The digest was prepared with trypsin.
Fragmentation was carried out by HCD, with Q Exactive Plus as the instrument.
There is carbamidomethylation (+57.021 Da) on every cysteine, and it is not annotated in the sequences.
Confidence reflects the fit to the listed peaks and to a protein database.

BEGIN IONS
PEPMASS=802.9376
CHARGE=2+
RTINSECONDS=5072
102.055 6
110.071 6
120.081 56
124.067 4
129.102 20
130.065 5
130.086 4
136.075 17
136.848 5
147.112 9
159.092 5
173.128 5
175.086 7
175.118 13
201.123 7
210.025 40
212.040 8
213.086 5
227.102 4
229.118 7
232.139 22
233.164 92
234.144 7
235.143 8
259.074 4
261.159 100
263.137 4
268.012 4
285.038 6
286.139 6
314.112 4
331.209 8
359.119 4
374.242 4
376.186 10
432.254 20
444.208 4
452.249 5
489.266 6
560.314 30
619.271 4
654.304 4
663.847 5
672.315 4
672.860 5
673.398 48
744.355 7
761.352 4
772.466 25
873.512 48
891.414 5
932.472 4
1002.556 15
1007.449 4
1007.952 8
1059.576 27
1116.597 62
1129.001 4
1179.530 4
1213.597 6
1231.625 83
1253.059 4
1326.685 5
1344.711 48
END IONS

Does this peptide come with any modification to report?
No modification to report.

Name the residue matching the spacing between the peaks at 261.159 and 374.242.
The spacing comes out at 113.083. That corresponds to leucine or isoleucine (L/I), residue mass 113.084.

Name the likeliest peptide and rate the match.
- LFLDGGETVIQTVGR	confident, 99%

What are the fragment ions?
102.055 is imm(E) | 120.081 is imm(F) | 173.128 is int TV-CO | 175.118 is y1 | 201.123 is int TV | 229.118 is int LD | 232.139 is y2 | 233.164 is a2 | 261.159 is b2 | 286.139 is int LDG | 331.209 is y3 | 359.119 is int DGGE | 374.242 is b3 | 376.186 is int FLD | 432.254 is y4 | 489.266 is b4 | 560.314 is y5 | 663.847 is y13-H2O++ | 672.860 is y13++ | 673.398 is y6 | 772.466 is y7 | 873.512 is y8 | 932.472 is b9 | 1002.556 is y9 | 1059.576 is y10 | 1116.597 is y11 | 1231.625 is y12 | 1344.711 is y13

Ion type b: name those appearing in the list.
b2, b3, b4 and b9.